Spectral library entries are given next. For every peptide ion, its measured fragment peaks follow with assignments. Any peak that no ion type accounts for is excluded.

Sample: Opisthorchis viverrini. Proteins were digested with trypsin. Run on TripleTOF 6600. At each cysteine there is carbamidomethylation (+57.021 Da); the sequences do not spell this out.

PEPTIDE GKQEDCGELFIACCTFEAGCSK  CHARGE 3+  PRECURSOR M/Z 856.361
120.078	45	Imm-F
186.124	18	b2
234.143	23	y2
451.196	52	y4
522.226	60	y5
530.216	12	y9++
798.336	54	y7
886.330	14	b8-H2O
899.377	54	y8
904.335	52	b8
950.400	14	b16-NH3++
1017.433	47	b9
1059.408	58	y9
1164.500	53	b10
1219.457	47	y10
1277.566	100	b11
1290.489	71	y11
1348.625	25	b12
Estimated probability: 99%